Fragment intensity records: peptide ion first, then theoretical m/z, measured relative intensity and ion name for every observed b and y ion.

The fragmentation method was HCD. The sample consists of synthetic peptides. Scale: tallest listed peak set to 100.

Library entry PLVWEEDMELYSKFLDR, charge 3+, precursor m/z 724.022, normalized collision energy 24
175.119 / 11 y1
211.144 / 66 b2
310.213 / 37 b3
464.748 / 5 y7(2+)
496.292 / 8 b4
521.290 / 9 y8(2+)
550.298 / 6 y4
625.334 / 6 b5
651.332 / 6 y10(2+)
678.393 / 3 y5
708.845 / 6 y11(2+)
765.425 / 9 y6
773.366 / 15 y12(2+)
837.888 / 28 y13(2+)
869.404 / 4 b7
928.489 / 5 y7
930.927 / 97 y14(2+)
980.461 / 100 y15(2+)
1037.004 / 20 y16(2+)
1129.487 / 6 b9
1242.571 / 3 b10

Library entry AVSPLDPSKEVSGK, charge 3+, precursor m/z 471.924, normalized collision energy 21
147.113 / 1 y1
171.113 / 16 b2
204.134 / 1 y2
258.145 / 4 b3
291.166 / 1 y3
324.190 / 1 y6(2+)
367.706 / 1 y7(2+)
390.235 / 1 y4
416.232 / 7 y8(2+)
448.248 / 1 b9(2+)
473.746 / 1 y9(2+)
519.277 / 1 y5
530.288 / 2 y10(2+)
578.814 / 23 y11(2+)
583.309 / 1 b6
622.330 / 100 y12(2+)
647.372 / 1 y6
671.864 / 1 y13(2+)
734.404 / 1 y7
831.457 / 2 y8
946.484 / 1 y9
1059.568 / 1 y10

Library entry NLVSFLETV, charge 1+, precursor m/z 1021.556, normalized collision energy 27
219.134 / 100 y2
228.134 / 28 b2
327.203 / 36 b3
461.261 / 6 y4
561.303 / 29 b5
674.387 / 31 b6
794.429 / 7 y7
803.430 / 52 b7
904.477 / 46 b8

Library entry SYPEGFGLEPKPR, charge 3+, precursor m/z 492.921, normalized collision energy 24
175.119 / 1 y1
249.163 / 4 y4(2+)
251.103 / 9 b2
272.172 / 1 y2
348.155 / 1 b3
398.737 / 1 y7(2+)
400.267 / 1 y3
472.272 / 1 y8(2+)
477.198 / 1 b4
497.319 / 7 y4
500.782 / 10 y9(2+)
565.304 / 8 y10(2+)
613.830 / 100 y11(2+)
626.362 / 2 y5
695.362 / 1 y12(2+)
739.446 / 1 y6
796.468 / 2 y7
943.536 / 1 y8
1000.557 / 2 y9
1129.600 / 1 y10

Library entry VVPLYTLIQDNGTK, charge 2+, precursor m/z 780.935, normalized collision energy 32
147.113 / 4 y1
199.144 / 16 b2
248.160 / 2 y2
296.197 / 6 b3
305.182 / 5 y3
409.281 / 2 b4
419.225 / 20 y4
534.252 / 18 y5
572.344 / 2 b5
576.798 / 1 y10(2+)
633.340 / 1 y11(2+)
662.310 / 36 y6
681.867 / 53 y12(2+)
731.401 / 1 y13(2+)
775.394 / 61 y7
888.479 / 40 y8
989.526 / 69 y9
1152.589 / 100 y10
1265.674 / 23 y11
1362.726 / 37 y12

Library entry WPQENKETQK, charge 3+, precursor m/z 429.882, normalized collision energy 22
147.113 / 2 y1
275.171 / 1 y2
284.139 / 1 b2
317.182 / 1 y5(2+)
374.203 / 8 y6(2+)
376.219 / 3 y3
392.193 / 1 b6(2+)
412.198 / 1 b3
438.725 / 5 y7(2+)
456.714 / 1 b7(2+)
502.754 / 7 y8(2+)
505.262 / 5 y4
541.241 / 2 b4
551.280 / 100 y9(2+)
571.267 / 2 b9(2+)
633.357 / 1 y5
655.283 / 1 b5
783.378 / 1 b6
876.442 / 1 y7
1004.501 / 1 y8

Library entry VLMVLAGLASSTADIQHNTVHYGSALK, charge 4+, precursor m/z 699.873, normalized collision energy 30
147.113 / 6 y1
213.160 / 65 b2
260.197 / 3 y2
344.200 / 41 b3
443.269 / 6 b4
475.287 / 5 y5
613.817 / 6 y11(2+)
638.351 / 11 y6
643.654 / 5 y18(3+)
667.333 / 6 y19(3+)
677.847 / 3 y12(2+)
684.411 / 4 b7
734.389 / 12 y13(2+)
775.410 / 14 y7
785.408 / 4 y23(3+)
791.902 / 14 y14(2+)
827.421 / 23 y15(2+)
874.478 / 4 y8
877.945 / 27 y16(2+)
921.461 / 37 y17(2+)
964.977 / 86 y18(2+)
975.526 / 5 y9
1000.495 / 100 y19(2+)
1057.037 / 9 y20(2+)
1085.548 / 26 y21(2+)
1089.569 / 6 y10
1121.067 / 19 y22(2+)
1177.609 / 11 y23(2+)
1226.628 / 4 y11

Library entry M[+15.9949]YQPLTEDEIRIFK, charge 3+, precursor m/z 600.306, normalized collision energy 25
147.113 / 3 y1
294.181 / 2 y2
311.106 / 12 b2
338.729 / 1 y5(2+)
403.250 / 2 y6(2+)
407.265 / 1 y3
439.165 / 19 b3
460.764 / 1 y7(2+)
525.285 / 2 y8(2+)
536.217 / 1 b4
563.366 / 1 y4
575.809 / 6 y9(2+)
632.351 / 4 y10(2+)
649.301 / 1 b5
676.450 / 2 y5
680.877 / 100 y11(2+)
696.827 / 1 b11(2+)
744.906 / 14 y12(2+)
750.349 / 1 b6
753.369 / 1 b12(2+)
805.493 / 1 y6
826.438 / 6 y13(2+)
920.520 / 2 y7
1049.563 / 1 y8
1123.461 / 1 b9
1150.610 / 3 y9
1263.694 / 1 y10
1360.747 / 1 y11

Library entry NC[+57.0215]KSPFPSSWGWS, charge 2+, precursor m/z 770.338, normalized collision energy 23
275.081 / 28 b2
292.129 / 27 y2
349.151 / 9 y3
403.176 / 10 b3
490.208 / 30 b4
535.230 / 10 y4
587.261 / 9 b5
596.266 / 4 b10(2+)
622.262 / 5 y5
624.777 / 14 b11(2+)
709.294 / 11 y6
713.316 / 6 y12(2+)
717.817 / 24 b12(2+)
734.329 / 63 b6
806.347 / 100 y7
831.382 / 6 b7
918.414 / 9 b8
953.415 / 7 y8
1005.446 / 16 b9
1050.468 / 27 y9
1137.500 / 15 y10
1191.525 / 21 b10
1248.547 / 35 b11
1265.595 / 19 y11

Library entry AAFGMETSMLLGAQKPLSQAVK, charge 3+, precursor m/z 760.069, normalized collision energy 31
143.081 / 26 b2
147.113 / 22 y1
246.181 / 15 y2
290.150 / 13 b3
317.218 / 12 y3
347.171 / 24 b4
371.727 / 2 y7(2+)
435.774 / 2 y8(2+)
445.277 / 5 y4
478.212 / 5 b5
499.803 / 2 y9(2+)
532.309 / 14 y5
535.322 / 5 y10(2+)
563.833 / 16 y11(2+)
607.254 / 3 b6
620.375 / 18 y12(2+)
645.393 / 3 y6
676.917 / 18 y13(2+)
708.302 / 3 b7
742.437 / 100 y14(2+)
742.446 / 100 y7
785.953 / 33 y15(2+)
817.407 / 1 b16(2+)
836.477 / 60 y16(2+)
870.541 / 24 y8
900.998 / 54 y17(2+)
966.518 / 22 y18(2+)
995.029 / 65 y19(2+)
998.599 / 18 y9
1068.563 / 12 y20(2+)
1069.636 / 19 y10
1104.082 / 2 y21(2+)
1126.658 / 74 y11
1239.742 / 35 y12
1352.826 / 12 y13
1483.866 / 4 y14
1570.899 / 3 y15

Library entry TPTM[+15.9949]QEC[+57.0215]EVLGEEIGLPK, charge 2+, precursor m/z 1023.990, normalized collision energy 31
147.113 / 4 y1
199.108 / 7 b2
244.166 / 100 y2
300.155 / 6 b3
357.250 / 7 y3
414.271 / 23 y4
527.355 / 15 y5
575.249 / 6 b5
704.292 / 17 b6
785.440 / 4 y7
842.462 / 36 y8
955.546 / 25 y9
973.466 / 6 y17(2+)
993.365 / 6 b8
1054.614 / 8 y10
1092.434 / 20 b9
1183.657 / 6 y11
1205.518 / 13 b10
1343.688 / 11 y12
1472.730 / 7 y13

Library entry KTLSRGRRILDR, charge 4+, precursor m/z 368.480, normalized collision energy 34
175.119 / 82 y1
336.711 / 8 y5(2+)
376.895 / 9 y9(3+)
403.230 / 9 y3
414.590 / 23 y10(3+)
414.762 / 3 y6(2+)
432.933 / 4 b11(3+)
443.272 / 28 y7(2+)
448.272 / 100 y11(3+)
516.314 / 8 y4